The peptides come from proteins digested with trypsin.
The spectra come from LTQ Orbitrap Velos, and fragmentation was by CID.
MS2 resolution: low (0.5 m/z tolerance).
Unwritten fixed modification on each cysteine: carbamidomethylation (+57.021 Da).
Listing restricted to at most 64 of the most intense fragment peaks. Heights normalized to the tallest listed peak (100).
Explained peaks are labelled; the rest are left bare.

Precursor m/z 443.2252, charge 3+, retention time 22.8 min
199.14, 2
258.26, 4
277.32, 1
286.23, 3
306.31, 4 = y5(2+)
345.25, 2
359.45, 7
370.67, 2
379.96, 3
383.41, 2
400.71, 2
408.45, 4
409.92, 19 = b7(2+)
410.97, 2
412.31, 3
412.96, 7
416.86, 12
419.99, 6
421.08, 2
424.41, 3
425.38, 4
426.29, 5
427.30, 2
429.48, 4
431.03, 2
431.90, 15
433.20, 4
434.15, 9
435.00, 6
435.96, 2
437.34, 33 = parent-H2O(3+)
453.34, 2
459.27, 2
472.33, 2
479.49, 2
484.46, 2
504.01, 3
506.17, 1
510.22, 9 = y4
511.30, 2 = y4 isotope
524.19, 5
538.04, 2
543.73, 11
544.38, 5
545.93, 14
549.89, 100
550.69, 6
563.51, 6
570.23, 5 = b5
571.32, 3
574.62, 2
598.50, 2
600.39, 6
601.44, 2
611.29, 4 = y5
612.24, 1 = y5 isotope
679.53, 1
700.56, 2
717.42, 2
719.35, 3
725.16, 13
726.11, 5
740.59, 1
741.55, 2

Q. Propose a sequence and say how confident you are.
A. RVGEQFTGMFR 95%

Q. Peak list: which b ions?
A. b5 and b7.

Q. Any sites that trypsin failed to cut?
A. Yes; the enzyme missed 1, after R1.

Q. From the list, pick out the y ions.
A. y4 and y5.